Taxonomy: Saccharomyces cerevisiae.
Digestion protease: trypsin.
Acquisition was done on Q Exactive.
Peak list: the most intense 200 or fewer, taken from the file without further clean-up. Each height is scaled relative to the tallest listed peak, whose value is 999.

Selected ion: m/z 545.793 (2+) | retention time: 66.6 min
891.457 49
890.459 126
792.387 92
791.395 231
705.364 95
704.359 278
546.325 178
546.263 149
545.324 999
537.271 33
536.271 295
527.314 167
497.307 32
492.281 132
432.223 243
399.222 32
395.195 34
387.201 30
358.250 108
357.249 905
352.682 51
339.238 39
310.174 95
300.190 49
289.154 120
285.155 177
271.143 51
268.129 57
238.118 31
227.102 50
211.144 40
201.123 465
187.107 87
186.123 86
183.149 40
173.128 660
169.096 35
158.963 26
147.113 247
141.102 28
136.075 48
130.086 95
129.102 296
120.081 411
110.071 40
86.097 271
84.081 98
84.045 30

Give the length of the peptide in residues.
10 amino acid residues.

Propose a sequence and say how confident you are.
1) SLVSPAPEYK [99%]

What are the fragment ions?
147.113  y1
310.174  y2
536.271  y4
704.359  y6
352.682  y6^2
791.395  y7
890.459  y8
201.123  b2
300.190  b3
129.102  y1-H2O
130.086  y1-NH3
387.201  y7-H2O^2
173.128  a2
141.102  int PA-CO
169.096  int PA
187.107  int VS
227.102  int PE
84.045  immonium E-H2O
84.081  immonium K-NH3
86.097  immonium L/I
136.075  immonium Y
537.271  y4 13C
705.364  y6 13C
891.457  y8 13C

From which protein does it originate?
Manganese transporter SMF2 (SMF2, P38778), residues 502 to 511.